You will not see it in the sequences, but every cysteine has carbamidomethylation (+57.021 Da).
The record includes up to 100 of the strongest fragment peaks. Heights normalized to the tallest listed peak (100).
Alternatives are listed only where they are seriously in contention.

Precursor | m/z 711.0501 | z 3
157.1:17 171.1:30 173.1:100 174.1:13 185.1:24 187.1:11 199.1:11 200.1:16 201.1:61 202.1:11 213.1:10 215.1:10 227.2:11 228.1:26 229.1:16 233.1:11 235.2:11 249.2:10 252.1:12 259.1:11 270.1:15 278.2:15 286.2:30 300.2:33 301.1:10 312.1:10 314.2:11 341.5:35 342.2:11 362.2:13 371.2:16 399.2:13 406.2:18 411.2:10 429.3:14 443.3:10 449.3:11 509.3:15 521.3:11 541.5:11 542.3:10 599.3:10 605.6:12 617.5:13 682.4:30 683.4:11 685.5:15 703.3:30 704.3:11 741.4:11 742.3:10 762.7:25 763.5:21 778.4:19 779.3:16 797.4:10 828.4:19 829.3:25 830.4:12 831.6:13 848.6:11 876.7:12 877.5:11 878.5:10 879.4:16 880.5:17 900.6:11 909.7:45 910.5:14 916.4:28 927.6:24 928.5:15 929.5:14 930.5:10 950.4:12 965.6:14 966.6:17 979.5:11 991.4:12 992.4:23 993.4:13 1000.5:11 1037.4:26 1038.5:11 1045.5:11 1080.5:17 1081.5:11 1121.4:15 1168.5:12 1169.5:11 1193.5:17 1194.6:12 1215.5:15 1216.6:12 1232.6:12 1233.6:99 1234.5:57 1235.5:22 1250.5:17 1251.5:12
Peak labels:
y2 +DK[Label:13C(6)15N(2)]: 270.1
y3 +K[Label:13C(6)15N(2)]: 406.2
y4 +D: 521.3
y7 +GAE: 778.4
y8 +T: 879.4
y9 +A: 950.4
y10 +S: 1037.4
y12 +PV: 1233.6
y12²⁺: 617.5
y13²⁺ +K[Label:13C(6)15N(2)]: 685.5
y15²⁺ +EY: 831.6
y17²⁺ +GV: 909.7
y19³⁺ +LI: 682.4
b2 +SL: 201.1
b3 +I: 314.2
b4 +G: 371.2
b6 +VE: 599.3
b6²⁺: 300.2
b15²⁺: 741.4
y2-H2O: 252.1
y6-H2O: 703.3
b8-H2O: 880.5
a2: 173.1
a3: 286.2
y10 isotope: 1038.5
y12 isotope: 1234.5
Proposed peptides:
- SLIGVEYK[Label:13C(6)15N(2)]PVSATGAEDK[Label:13C(6)15N(2)]DK[Label:13C(6)15N(2)], 99%
Calculated monoisotopic mass: 2130.1271 Da | Cleavages seen: 16 of 19 | Protein: Bifunctional glutamate/proline--tRNA ligase (EPRS1, P07814) | Species: Homo sapiens | Neutral mass: 2130.128 Da

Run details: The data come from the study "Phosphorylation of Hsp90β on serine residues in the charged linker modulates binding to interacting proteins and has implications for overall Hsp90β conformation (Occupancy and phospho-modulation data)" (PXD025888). The sample was prepared from Homo sapiens. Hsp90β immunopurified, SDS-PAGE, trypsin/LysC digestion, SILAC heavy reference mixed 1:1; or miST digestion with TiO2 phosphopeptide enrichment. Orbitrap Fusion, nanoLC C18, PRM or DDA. Mass spectrometer: Orbitrap Fusion. Fragment tolerance: 0.5 m/z.